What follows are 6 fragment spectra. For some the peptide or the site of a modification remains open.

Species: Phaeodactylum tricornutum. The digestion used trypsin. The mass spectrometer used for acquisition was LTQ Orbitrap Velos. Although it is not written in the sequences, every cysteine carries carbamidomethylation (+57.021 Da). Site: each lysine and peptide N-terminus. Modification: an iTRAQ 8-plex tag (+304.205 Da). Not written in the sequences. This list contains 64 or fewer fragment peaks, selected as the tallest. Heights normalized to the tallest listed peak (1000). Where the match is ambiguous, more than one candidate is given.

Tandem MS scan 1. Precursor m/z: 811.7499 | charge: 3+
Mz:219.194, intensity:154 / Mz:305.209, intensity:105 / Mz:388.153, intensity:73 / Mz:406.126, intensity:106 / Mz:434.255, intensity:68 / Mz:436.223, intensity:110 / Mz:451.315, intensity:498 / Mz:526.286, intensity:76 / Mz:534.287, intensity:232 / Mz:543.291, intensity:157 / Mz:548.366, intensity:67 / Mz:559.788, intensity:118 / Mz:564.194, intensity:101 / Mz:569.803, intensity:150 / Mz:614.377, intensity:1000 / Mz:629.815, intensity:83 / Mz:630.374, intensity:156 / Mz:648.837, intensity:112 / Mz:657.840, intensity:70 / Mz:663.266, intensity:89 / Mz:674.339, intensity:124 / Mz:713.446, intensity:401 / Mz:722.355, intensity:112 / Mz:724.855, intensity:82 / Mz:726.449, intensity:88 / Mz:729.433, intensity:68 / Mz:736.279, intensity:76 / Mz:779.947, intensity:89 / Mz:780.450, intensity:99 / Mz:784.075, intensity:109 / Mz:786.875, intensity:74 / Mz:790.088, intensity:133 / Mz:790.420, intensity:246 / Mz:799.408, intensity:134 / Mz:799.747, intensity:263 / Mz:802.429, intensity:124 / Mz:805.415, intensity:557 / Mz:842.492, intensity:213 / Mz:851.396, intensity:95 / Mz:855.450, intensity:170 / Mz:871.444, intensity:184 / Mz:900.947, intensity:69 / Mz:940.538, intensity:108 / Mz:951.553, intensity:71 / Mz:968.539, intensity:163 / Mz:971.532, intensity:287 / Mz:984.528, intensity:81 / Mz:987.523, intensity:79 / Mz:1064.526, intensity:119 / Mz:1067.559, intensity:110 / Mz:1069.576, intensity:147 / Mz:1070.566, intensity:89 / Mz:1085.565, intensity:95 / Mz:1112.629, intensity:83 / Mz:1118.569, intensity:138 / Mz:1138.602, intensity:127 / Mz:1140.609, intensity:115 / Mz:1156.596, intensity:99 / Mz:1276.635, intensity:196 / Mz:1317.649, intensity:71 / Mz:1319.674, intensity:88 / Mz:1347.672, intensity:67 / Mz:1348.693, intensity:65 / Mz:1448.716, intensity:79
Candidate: MELNQVEQAQDIDYK with an M+1 precursor [tentative]
Fragment matches: 305.209 is tag ion; 451.315 is y1; 534.287 is y6-H2O^2; 543.291 is y6^2; 569.803 is y7-H2O^2; 614.377 is y2; 805.415 is precursor-H2O^3; 842.492 is y4; 1067.559 is y6-H2O; 1085.565 is y6; 1138.602 is y7-H2O; 1156.596 is y7; 1276.635 is b8; 1319.674 is a9; 1347.672 is b9

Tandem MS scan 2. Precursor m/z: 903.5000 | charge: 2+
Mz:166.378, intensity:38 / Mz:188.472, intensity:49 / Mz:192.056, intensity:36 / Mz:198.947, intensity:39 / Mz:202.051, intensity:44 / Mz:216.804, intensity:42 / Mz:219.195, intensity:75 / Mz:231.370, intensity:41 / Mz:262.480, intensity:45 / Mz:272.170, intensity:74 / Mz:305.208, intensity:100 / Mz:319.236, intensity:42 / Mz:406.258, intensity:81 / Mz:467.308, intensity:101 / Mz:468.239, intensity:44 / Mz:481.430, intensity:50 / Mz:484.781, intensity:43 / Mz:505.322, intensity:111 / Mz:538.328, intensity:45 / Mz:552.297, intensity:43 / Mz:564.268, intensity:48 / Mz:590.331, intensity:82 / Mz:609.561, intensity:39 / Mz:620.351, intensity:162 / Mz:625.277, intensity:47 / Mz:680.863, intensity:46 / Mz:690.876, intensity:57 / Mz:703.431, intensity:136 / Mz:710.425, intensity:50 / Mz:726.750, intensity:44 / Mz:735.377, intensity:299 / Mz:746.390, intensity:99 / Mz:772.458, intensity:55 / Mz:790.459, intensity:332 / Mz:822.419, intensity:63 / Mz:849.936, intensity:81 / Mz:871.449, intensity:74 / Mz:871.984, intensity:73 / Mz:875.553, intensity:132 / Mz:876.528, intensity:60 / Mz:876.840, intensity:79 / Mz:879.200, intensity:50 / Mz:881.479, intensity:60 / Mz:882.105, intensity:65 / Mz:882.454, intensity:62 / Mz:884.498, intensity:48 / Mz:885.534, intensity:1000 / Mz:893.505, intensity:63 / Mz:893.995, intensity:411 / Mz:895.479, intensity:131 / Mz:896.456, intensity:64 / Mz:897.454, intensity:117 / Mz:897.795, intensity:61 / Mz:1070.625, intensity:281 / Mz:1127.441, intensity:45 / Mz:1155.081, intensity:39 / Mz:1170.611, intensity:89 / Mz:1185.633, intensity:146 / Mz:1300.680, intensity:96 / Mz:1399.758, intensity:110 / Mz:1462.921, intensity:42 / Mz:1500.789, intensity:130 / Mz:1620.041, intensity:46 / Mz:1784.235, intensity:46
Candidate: TVDDSPTTVLSLPR with an M+1 precursor [fair]
Fragment matches: 272.170 is y2; 305.208 is tag ion; 406.258 is b1; 505.322 is b2; 620.351 is b3; 735.377 is b4; 822.419 is b5; 893.995 is precursor-H2O^2; 1070.625 is y10; 1185.633 is y11; 1300.680 is y12; 1399.758 is y13

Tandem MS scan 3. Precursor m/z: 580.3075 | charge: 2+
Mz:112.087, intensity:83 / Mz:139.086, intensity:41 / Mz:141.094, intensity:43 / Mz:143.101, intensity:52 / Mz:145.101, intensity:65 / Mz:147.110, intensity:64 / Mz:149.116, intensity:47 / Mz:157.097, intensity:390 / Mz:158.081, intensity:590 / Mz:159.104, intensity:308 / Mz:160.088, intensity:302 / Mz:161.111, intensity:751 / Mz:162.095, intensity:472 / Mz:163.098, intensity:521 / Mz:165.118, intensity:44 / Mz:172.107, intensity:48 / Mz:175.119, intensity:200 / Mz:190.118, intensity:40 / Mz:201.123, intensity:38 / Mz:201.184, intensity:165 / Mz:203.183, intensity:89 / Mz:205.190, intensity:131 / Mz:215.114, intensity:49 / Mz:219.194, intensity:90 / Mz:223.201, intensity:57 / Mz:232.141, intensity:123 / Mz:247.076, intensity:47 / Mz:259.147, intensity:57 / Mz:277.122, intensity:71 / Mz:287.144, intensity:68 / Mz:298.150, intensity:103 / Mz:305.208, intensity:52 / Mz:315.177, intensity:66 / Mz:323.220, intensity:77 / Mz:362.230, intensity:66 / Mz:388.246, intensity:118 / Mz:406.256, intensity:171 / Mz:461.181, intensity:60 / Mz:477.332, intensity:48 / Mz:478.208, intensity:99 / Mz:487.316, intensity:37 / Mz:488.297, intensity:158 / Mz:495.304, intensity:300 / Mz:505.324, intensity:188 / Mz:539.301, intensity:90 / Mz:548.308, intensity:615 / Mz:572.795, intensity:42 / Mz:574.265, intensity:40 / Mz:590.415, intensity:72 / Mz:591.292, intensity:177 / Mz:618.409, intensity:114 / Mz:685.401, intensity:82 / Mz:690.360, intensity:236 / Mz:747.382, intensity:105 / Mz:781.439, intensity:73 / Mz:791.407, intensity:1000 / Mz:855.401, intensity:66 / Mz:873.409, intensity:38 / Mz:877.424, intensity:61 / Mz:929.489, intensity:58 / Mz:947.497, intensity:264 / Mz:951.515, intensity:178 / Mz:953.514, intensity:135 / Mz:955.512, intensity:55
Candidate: TVIM(+31.99)M(+15.99)GR [tentative]
Fragment matches: 112.087 is immonium R-NH3; 175.119 is y1; 215.114 is y2-NH3; 232.141 is y2; 315.177 is y3-CH4SO; 406.256 is b1; 477.332 is a2; 478.208 is y4-CH4SO; 487.316 is b2-H2O; 505.324 is b2; 548.308 is precursor-CH4SO^2; 590.415 is a3; 591.292 is y5-CH4SO; 618.409 is b3; 690.360 is y6-CH4SO; 781.439 is b4

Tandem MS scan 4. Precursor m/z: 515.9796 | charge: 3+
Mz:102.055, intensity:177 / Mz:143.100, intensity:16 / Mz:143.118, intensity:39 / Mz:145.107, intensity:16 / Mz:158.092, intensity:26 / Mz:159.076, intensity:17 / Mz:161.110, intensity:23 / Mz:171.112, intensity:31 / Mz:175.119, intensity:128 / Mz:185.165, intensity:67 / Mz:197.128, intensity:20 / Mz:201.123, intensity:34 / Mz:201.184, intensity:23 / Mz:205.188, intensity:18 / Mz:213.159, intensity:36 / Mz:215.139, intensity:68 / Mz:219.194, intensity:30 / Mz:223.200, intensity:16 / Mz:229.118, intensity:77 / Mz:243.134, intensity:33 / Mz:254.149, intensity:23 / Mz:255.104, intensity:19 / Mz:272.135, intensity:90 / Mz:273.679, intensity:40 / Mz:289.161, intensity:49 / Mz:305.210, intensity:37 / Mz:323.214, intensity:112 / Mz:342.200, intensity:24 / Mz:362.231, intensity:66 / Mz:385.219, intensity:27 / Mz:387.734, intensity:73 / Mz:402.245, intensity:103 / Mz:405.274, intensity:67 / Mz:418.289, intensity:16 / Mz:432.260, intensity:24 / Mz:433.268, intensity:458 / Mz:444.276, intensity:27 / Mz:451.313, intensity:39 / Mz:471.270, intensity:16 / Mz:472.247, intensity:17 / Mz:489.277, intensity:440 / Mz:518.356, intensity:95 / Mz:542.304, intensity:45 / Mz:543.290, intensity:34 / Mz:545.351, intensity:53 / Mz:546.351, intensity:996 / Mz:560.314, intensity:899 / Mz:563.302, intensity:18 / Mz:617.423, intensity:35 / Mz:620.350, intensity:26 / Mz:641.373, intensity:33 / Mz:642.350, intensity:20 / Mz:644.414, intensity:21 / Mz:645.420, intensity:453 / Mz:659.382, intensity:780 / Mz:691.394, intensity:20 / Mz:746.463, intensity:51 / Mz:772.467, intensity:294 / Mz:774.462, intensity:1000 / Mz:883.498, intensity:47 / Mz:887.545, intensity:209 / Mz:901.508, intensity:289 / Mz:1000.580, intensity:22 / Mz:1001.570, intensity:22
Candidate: GALVQ(+0.98)IVASLNR [firm]
Fragment matches: 143.118 is internal VA-CO; 158.092 is y1-NH3; 159.076 is internal AS; 171.112 is internal VA; 175.119 is y1; 185.165 is internal LV-CO; 201.123 is internal SL; 213.159 is internal LV; 215.139 is internal Q(+0.98)I-CO; 229.118 is internal VQ(+0.98); 243.134 is internal Q(+0.98)I; 272.135 is y2-NH3; 289.161 is y2; 305.210 is tag ion; 342.200 is internal LVQ(+0.98); 362.231 is b1; 385.219 is y3-NH3; 402.245 is y3; 405.274 is a2; 433.268 is b2; 471.270 is y4-H2O; 472.247 is y4-NH3; 489.277 is y4; 518.356 is a3; 542.304 is y5-H2O; 543.290 is y5-NH3; 546.351 is b3; 560.314 is y5; 617.423 is a4; 641.373 is y6-H2O; 642.350 is y6-NH3; 645.420 is b4; 659.382 is y6; 772.467 is y7; 774.462 is b5; 883.498 is y8-H2O; 887.545 is b6; 901.508 is y8; 1000.580 is y9

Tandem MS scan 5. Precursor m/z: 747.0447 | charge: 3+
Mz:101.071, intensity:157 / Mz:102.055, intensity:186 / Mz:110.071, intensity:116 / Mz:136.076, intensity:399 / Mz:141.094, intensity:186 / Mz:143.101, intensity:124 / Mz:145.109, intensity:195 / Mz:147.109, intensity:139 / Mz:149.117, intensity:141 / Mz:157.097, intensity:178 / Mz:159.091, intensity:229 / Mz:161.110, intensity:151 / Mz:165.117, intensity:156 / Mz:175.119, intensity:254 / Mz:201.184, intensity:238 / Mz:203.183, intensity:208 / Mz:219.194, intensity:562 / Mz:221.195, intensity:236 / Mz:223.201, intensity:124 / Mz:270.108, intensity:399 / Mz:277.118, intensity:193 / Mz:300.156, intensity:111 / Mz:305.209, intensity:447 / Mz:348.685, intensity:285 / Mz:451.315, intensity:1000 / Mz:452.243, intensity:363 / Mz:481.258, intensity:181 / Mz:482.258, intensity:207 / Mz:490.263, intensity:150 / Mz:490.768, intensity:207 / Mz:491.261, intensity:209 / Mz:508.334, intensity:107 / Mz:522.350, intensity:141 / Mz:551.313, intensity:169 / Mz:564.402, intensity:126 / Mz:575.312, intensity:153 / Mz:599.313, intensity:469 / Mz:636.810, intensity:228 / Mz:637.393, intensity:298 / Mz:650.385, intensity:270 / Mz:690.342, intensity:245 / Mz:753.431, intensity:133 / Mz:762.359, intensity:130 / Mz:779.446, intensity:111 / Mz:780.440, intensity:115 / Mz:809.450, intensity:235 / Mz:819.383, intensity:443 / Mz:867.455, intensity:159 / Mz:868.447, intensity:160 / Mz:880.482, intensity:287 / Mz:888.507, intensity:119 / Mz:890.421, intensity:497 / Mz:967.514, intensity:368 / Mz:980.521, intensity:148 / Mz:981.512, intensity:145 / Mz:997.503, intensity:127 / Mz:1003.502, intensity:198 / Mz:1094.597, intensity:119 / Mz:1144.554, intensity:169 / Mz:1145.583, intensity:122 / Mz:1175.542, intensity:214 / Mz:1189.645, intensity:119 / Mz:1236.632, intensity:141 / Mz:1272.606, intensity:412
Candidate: M(+15.99)FPLASPGDLAEDQ(+0.98)TLGR [good]
Fragment matches: 102.055 is immonium E; 175.119 is y1; 270.108 is internal PGD; 300.156 is internal DLA; 305.209 is tag ion; 452.243 is b1; 575.312 is y5; 599.313 is b2; 636.810 is y12^2; 690.342 is y6; 809.450 is b4; 819.383 is y7; 880.482 is b5; 890.421 is y8; 967.514 is b6; 1003.502 is y9; 1175.542 is y11; 1236.632 is b9; 1272.606 is y12

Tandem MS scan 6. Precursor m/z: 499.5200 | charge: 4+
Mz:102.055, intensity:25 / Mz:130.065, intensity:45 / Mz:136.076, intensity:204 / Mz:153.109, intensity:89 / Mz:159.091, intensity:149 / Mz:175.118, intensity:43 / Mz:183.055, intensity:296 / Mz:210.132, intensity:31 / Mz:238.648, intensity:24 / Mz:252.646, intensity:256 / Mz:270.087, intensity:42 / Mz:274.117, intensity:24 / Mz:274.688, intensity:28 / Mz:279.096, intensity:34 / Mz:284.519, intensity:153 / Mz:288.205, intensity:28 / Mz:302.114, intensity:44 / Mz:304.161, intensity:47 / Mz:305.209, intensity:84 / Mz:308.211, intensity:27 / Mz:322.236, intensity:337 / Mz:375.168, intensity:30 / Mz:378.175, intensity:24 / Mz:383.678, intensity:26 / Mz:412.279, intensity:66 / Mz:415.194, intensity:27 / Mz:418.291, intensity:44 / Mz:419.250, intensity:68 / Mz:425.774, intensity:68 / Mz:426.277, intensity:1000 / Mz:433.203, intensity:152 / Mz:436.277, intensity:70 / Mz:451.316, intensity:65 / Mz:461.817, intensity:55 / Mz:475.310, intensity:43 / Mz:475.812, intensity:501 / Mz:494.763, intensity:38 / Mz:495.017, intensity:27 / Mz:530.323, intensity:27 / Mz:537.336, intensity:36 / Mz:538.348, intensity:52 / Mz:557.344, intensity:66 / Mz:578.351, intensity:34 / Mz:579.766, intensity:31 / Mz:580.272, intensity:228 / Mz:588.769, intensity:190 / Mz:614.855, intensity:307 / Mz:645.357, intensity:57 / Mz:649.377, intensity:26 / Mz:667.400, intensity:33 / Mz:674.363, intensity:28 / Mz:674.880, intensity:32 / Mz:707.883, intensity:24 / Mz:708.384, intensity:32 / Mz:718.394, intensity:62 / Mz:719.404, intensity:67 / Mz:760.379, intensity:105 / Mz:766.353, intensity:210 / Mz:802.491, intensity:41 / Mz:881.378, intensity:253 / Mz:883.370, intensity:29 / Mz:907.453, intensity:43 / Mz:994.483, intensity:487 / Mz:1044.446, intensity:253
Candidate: NKVYDWFEER with an M+1 precursor [firm]
Fragment matches: 102.055 is immonium E; 136.076 is immonium Y; 159.091 is immonium W; 175.118 is y1; 274.117 is internal DW-CO; 279.096 is internal YD; 302.114 is internal DW; 304.161 is y2; 305.209 is tag ion; 375.168 is y5-NH3^2; 383.678 is y5^2; 415.194 is y3-H2O; 419.250 is b1; 426.277 is b2^2; 433.203 is y3; 475.812 is b3^2; 494.763 is precursor-H2O^4; 495.017 is precursor-NH3^4; 557.344 is b4^2; 580.272 is y4; 614.855 is b5^2; 766.353 is y5; 881.378 is y6; 1044.446 is y7